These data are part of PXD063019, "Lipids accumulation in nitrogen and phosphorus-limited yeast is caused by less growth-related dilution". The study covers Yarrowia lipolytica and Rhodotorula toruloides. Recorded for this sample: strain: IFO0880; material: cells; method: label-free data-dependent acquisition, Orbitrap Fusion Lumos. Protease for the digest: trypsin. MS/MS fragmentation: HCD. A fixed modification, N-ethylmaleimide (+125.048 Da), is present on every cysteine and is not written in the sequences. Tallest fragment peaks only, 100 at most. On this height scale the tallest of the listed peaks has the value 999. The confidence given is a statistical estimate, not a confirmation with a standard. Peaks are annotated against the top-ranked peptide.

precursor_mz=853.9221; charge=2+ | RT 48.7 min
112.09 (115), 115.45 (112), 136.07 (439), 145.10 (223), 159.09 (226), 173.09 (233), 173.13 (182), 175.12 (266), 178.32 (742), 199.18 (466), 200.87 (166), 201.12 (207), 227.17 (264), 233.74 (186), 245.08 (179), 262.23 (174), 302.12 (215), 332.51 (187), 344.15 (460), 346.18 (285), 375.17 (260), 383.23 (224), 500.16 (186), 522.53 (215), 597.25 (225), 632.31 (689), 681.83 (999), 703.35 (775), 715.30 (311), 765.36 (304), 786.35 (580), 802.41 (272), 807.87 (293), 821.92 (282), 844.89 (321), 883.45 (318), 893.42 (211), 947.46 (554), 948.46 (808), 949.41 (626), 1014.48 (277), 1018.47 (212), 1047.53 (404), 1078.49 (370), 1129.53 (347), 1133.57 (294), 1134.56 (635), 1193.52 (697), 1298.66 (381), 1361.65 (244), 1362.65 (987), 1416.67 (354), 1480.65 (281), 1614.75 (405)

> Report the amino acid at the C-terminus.
Arginine, written R.

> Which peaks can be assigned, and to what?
{"175.12": "y1 +R", "346.18": "y3 +GN", "632.31": "y6 +SAQ", "703.35": "y7 +A", "1078.49": "y10 +EM[Oxidation]V", "1193.52": "y11 +D", "1480.65": "y14 +SSL", "227.17": "b2 +IL", "1361.65": "b13", "1129.53": "y11-CH4SO", "1416.67": "y14-CH4SO", "383.23": "b4-H2O", "199.18": "a2", "821.92": "p-CH4SO^2", "344.15": "internal-SAQG", "112.09": "immonium R-NH3"}

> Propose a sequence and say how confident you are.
{"ILSSLDEM[Oxidation]VASAQGNR": 0.99}